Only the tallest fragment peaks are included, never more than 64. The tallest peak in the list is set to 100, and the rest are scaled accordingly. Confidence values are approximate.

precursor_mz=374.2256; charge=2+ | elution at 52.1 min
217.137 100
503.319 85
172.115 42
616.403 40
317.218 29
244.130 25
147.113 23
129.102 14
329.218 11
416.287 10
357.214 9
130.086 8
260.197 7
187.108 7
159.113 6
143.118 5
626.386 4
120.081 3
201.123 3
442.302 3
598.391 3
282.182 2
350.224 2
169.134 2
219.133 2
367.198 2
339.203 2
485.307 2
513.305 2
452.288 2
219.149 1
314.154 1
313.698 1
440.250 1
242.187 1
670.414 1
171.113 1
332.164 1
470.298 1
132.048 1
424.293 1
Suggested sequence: MISVGLK
Confidence: secure
Not ruled out: -
Modifications: none; Formula: C33H62N8O9S; Theoretical neutral mass: 746.4360 Da; Precursor mass error: +0.8 ppm; Matched intensity: 81%; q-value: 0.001; Protein's organism: Dehalobacter restrictus; Residues whose order the peaks leave open: none
Identified fragments:
y(1) 147.113
y(2) 260.197
y(3) 317.218
y(4) 416.287
y(5) 503.319
y(6) 616.403
b(3) 332.164
y(1)-H2O 129.102
y(1)-NH3 130.086
y(2)-H2O 242.187
y(5)-H2O 485.307
y(6)-H2O 598.391
b(3)-H2O 314.154
a(2) 217.137
internal GL-CO 143.118
internal SV-CO 159.113
internal GL 171.113
internal SV 187.108
internal IS 201.123
internal SVG 244.130
internal ISVG 357.214

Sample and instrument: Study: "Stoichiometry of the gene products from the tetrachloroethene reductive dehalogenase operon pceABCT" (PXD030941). The material is from Dehalobacter restrictus. The sample was digested using trypsin. The peptide ions were fragmented by HCD; the mass spectrometer was Orbitrap Exploris 480.